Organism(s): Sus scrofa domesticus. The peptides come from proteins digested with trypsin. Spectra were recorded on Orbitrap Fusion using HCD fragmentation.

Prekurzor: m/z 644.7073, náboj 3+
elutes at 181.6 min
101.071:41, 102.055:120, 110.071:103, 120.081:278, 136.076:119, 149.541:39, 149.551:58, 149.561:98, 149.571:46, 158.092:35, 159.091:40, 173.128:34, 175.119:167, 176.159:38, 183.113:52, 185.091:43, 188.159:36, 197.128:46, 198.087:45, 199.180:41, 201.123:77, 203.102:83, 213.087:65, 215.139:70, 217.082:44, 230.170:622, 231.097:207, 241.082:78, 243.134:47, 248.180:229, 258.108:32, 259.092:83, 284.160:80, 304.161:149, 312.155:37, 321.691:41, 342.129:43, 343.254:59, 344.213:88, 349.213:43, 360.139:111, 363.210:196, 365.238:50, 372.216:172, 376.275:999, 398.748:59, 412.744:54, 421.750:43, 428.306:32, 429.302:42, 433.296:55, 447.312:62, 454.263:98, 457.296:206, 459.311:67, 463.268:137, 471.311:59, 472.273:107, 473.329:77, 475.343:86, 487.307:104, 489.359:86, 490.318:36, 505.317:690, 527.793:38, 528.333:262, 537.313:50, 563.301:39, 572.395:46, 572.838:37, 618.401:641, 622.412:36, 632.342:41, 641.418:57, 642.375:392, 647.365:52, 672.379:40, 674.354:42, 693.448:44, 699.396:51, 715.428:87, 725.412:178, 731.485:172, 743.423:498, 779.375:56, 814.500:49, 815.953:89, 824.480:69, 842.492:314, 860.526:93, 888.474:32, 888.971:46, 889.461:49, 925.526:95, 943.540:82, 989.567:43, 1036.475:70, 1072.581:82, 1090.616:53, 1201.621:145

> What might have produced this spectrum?
(tmt)-NLANTVTEEILEK(tmt)
Conf.: near certain

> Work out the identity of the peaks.
y1 (376.275), y2 (505.317), y3 (618.401), y4 (731.485), y5 (860.526), y6 (989.567), y7 (1090.616), b1 (344.213), b2 (457.296), b3 (528.333), b4 (642.375), b5 (743.423), b6 (842.492), b7 (943.540), b8 (1072.581), b9 (1201.621), y2-H2O (487.307), b5-H2O (725.412), b6-H2O (824.480), b7-H2O (925.526), a2 (429.302), a5 (715.428), a6 (814.500), int. TV-CO (173.128), int. TV-H2O (183.113), int. TV (201.123), int. TE-CO (203.102), int. TE-H2O (213.087), int. EI-CO (215.139), int. TE (231.097), int. EE-H2O (241.082), int. EI (243.134), int. EE (259.092), int. TEE-H2O (342.129), int. TEE (360.139), imm. E (102.055), intact tag (230.170)

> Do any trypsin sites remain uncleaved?
The peptide contains none.

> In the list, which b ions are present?
b1, b2, b3, b4, b5, b6, b7, b8 and b9.